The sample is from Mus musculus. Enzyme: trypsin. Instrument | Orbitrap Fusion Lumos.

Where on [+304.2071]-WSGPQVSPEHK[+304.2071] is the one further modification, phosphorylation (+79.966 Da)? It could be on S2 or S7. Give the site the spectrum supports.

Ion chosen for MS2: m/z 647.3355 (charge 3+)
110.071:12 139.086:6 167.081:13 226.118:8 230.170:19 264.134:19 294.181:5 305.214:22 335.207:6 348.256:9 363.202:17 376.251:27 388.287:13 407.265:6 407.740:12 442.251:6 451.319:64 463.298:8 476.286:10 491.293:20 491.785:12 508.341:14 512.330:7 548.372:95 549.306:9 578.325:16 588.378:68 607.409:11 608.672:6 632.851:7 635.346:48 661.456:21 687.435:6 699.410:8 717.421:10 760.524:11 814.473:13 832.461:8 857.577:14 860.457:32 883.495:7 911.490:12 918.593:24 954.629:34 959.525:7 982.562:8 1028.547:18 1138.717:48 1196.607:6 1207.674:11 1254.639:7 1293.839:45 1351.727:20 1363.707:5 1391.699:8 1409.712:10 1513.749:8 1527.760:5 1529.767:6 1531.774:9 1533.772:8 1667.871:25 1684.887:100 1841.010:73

b2+ at 578.325, b3+ at 635.346 and b5+ at 860.457 will fit S7 but will not fit S2. The position is S7, as in [+304.2071]-WSGPQVS[+79.9663]PEHK[+304.2071].

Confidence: secure, 99%
Peak assignments: 451.319 [y1+] | 588.378 [y2+] | 717.421 [y3+] | 814.473 [y4+] | 407.740 [y4++] | 491.293 [b1+] | 578.325 [b2+] | 635.346 [b3+] | 860.457 [b5+] | 959.525 [b6+] | 699.410 [y3-H2O+] | 883.495 [y5-H3PO4+] | 442.251 [y5-H3PO4++] | 982.562 [y6-H3PO4+] | 491.785 [y6-H3PO4++] | 1207.674 [y8-H3PO4+] | 632.851 [y9-H3PO4++] | 1351.727 [y10-H3PO4+] | 1028.547 [b7-H3PO4+] | 1254.639 [b9-H3PO4+] | 1391.699 [b10-H3PO4+] | 463.298 [a1+] | 832.461 [a5+] | 110.071 [immonium H] | 305.214 [tag ion]